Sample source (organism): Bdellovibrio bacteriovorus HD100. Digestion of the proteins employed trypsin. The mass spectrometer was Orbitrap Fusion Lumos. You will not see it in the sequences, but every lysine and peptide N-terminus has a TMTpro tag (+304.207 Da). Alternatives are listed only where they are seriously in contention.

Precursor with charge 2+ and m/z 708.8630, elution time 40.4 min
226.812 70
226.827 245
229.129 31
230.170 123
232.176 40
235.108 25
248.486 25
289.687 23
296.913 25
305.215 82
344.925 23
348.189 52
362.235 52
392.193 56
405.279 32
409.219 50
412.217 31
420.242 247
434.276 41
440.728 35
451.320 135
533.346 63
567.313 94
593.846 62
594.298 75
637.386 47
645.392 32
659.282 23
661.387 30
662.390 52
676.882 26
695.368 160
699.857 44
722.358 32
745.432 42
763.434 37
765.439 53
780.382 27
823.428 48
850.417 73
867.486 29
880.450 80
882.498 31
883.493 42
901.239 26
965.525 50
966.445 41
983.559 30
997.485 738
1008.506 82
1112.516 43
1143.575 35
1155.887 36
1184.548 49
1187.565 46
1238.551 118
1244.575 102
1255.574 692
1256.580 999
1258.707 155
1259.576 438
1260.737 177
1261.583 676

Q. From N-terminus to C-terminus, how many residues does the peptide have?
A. 9 residues in total.

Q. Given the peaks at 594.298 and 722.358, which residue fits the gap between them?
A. The difference is 128.060, which corresponds to glutamine (Q), residue mass 128.059.

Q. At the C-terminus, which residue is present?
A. Arginine, symbol R.

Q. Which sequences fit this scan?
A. DFQQGQYAR (very strong)

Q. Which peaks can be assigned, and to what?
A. y2-NH3 (229.129), whole tag (305.215), y3-NH3 (392.193), y3 (409.219), b1 (420.242), b2 (567.313), y5 (594.298), b3 (695.368), p-H2O++ (699.857), y6 (722.358), b4 (823.428), y7 (850.417), b5 (880.450), y8 (997.485), b6 (1008.506)

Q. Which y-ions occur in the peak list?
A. y3, y5, y6, y7 and y8.